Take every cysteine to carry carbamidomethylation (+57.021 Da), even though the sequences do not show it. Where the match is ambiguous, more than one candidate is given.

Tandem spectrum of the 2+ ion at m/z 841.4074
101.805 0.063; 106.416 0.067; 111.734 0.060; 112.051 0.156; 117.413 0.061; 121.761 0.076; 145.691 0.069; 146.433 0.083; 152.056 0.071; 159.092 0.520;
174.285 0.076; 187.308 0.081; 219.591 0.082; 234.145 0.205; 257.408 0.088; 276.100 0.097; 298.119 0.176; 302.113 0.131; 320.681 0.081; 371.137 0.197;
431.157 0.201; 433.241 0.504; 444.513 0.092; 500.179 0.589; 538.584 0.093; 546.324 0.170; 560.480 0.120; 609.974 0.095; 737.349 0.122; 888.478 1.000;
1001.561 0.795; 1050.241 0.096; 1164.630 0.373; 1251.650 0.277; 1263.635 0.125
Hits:
#1 [+42.0106]-SWDSYIDNLLAQSK [very strong, 99%]
Calculated monoisotopic mass: 1680.7995 Da; Share of listed intensity explained: 70%; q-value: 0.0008
Explained peaks: 159.09 [imm. W] | 234.15 [y2] | 298.12 [b2-18] | 302.11 [internal-WD] | 431.16 [b3] | 433.24 [y4] | 500.18 [b4-18] | 546.32 [y5] | 888.48 [y8] | 1001.56 [y9] | 1164.63 [y10] | 1251.65 [y11]

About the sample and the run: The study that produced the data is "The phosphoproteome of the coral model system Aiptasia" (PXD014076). Source species: Exaiptasia diaphana. Urea lysis, FASP trypsin/Lys-C digestion, high pH reversed-phase fractionation, TiO2 phosphopeptide enrichment, nanoLC on C18 with Q Exactive HF (DDA) or Orbitrap Fusion Lumos (DIA). Experimental condition: material: whole anemones; extract: TiO2 phosphopeptide enrichment after high pH fractionation. The digest was prepared with trypsin. Note that fragments of known charge are reported as if singly charged.